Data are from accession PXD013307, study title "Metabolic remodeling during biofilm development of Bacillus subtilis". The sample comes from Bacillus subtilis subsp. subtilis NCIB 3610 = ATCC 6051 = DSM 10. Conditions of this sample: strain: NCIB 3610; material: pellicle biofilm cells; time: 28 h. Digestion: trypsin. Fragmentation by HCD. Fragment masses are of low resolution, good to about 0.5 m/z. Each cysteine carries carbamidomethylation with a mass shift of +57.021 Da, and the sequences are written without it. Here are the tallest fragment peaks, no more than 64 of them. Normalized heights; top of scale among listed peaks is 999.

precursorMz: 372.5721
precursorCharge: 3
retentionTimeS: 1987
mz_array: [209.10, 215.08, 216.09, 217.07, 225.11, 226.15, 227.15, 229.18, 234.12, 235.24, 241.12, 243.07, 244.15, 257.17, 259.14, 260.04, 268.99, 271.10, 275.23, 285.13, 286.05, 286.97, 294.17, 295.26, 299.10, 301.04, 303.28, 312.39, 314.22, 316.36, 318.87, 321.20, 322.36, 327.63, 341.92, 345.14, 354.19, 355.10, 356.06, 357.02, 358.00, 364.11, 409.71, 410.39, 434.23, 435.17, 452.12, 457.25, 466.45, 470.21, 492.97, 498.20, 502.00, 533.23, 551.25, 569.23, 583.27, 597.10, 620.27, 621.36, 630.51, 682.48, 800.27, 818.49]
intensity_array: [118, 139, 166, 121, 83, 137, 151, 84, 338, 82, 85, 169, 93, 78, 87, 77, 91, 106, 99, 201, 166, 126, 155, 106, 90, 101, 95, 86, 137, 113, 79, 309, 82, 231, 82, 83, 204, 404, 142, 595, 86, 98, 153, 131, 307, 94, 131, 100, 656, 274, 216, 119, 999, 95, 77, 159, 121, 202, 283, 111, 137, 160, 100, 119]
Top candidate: LAIK[Butyryl]SVLSSK - 0.90
Mods: butyrylation on K4
Monoisotopic mass: 1114.6962 Da
Bonds covered: 8 of 9
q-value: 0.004
Precursor neutral mass: 1114.694 Da
Explained peaks: 216.09 (y2-H2O), 234.12 (y2), 321.20 (y3), 341.92 (b6++), 409.71 (y7++), 434.23 (y4), 435.17 (y4 13C), 466.45 (y8++), 502.00 (y9++), 533.23 (y5), 583.27 (b5), 620.27 (y6), 621.36 (y6 13C), 682.48 (b6), 818.49 (y7)